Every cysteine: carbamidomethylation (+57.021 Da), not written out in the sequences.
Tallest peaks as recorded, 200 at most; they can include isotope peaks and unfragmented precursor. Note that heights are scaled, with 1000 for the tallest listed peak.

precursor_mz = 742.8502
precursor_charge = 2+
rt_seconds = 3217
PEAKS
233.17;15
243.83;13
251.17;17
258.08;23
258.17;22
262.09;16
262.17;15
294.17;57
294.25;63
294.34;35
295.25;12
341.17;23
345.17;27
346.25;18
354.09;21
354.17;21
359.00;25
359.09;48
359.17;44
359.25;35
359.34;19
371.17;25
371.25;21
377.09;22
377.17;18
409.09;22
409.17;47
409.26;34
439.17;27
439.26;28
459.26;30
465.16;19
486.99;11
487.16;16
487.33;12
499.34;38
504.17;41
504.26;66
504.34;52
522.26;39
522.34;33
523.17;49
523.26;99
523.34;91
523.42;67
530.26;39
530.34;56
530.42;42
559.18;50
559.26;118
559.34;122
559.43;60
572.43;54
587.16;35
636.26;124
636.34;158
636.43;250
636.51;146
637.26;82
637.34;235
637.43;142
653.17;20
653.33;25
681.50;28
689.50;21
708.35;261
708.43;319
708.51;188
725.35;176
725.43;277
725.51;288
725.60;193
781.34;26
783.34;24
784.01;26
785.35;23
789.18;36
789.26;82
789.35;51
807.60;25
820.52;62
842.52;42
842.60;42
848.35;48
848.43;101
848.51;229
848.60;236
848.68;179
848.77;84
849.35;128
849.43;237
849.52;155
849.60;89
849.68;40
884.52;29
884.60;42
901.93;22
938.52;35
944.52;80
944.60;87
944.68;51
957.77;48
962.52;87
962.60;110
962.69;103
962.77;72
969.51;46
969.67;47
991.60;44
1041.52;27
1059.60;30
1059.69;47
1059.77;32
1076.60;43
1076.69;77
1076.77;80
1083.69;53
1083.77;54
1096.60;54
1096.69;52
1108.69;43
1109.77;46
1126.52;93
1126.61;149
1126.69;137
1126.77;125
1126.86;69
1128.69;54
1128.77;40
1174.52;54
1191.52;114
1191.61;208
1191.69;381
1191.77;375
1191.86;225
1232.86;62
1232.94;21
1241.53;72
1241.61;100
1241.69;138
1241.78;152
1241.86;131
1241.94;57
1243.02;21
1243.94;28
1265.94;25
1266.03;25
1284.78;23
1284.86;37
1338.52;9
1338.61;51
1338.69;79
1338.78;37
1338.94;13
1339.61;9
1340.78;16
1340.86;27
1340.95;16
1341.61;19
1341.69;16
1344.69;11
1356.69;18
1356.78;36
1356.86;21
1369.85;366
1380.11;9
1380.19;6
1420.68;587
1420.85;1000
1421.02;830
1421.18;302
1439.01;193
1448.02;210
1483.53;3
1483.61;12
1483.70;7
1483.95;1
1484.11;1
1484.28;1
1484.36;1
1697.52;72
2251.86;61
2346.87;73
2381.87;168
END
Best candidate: DKDYDLVLNDM(ox)K
Estimated confidence: 0.90
Chemical formula: C63H101N15O24S
Mass error: -0.4 ppm
Matched intensity: 17%
Backbone bonds with an ion: 10 of 11
Precursor neutral mass: 1483.686 Da
Peak assignments: 294.25 (y(2)) | 341.17 (b(3)-H2O) | 359.17 (b(3)) | 409.17 (y(3)) | 504.26 (b(4)-H2O) | 522.26 (b(4)) | 523.26 (y(4)) | 636.43 (y(5)) | 848.60 (y(7)) | 849.43 (b(7)) | 944.60 (b(8)-H2O) | 962.60 (b(8)) | 1059.69 (b(9)-NH3) | 1076.77 (b(9)) | 1108.69 (y(9)-H2O) | 1126.61 (y(9)) | 1191.69 (b(10)) | 1241.78 (y(10)) | 1338.69 (b(11)) | 1369.85 (y(11))

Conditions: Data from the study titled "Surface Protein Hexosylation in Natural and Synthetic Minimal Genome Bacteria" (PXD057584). The study covers Mycoplasmoides genitalium G37 and Mycoplasma mycoides subsp. capri str. GM12. The study tests whether the surface protein hexosylation system, which uses hexoses cleaved from exogenous oligosaccharides, is conserved in minimal-genome mycoplasmas, including the synthetic minimal bacterium JCVI-Syn3A. Membrane-enriched proteins were digested and analysed by LC-MS/MS to find hexosylated peptides and sites. The sample: strain: JCVI-Syn3A; material: membrane-enriched cell fraction; genotype: synthetic minimal genome; medium: SP4 medium with 3 mg/mL maltose; time: stationary phase; extract: trypsin/Lys-C digest, C18 cleanup. Digested with trypsin. For these measurements the instrument was LTQ Orbitrap Velos Pro. MS2 resolution: low (0.5 m/z tolerance).